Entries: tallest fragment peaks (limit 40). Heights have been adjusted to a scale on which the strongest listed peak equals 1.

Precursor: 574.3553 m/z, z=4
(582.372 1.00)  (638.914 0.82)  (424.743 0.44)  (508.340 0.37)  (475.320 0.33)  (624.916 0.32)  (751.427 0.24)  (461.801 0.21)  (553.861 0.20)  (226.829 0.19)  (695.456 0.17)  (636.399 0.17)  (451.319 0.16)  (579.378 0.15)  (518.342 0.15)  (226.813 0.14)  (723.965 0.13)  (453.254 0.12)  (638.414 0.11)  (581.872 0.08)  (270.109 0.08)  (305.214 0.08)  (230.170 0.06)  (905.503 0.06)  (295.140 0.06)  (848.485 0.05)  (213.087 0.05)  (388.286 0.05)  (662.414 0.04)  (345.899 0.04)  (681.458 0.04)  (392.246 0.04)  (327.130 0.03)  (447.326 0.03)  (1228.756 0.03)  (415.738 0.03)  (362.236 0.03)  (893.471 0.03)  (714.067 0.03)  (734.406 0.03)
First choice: (+304.21)-K(+304.21)GQLAGLIGPN(+0.98)GAGK(+304.21)
Confidence: confident
Could also be: none close
PTMs: a TMTpro tag on the N-terminus, a TMTpro tag on K1, deamidation on N11 and a TMTpro tag on K15 | Molecular formula: C84[13C]21H179N21[15N]6O28 | Monoisotopic mass: 2293.3940 Da | Mass error: -0.8 ppm | Share of listed intensity explained: 74% | Cleavages seen: 12 of 14 | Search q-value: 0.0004 | Protein's organism: Bdellovibrio bacteriovorus | Measured neutral mass: 2293.392 Da | Order not shown by the fragments: K1-Q3
Labelled peaks: 582.372 is b6^2 | 638.914 is b7^2 | 424.743 is y6^2 | 508.340 is y2 | 751.427 is y5 | 461.801 is b3^2 | 553.861 is b5^2 | 695.456 is b8^2 | 636.399 is y4 | 451.319 is y1 | 579.378 is y3 | 518.342 is b4^2 | 723.965 is b9^2 | 453.254 is y7^2 | 270.109 is int GPN(+0.98) | 305.214 is tag ion | 905.503 is y7 | 848.485 is y6 | 213.087 is int PN(+0.98) | 327.130 is int GPN(+0.98)G | 734.406 is y5-NH3

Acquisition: Cleaved with trypsin. Mass spectrometer used: Orbitrap Fusion Lumos.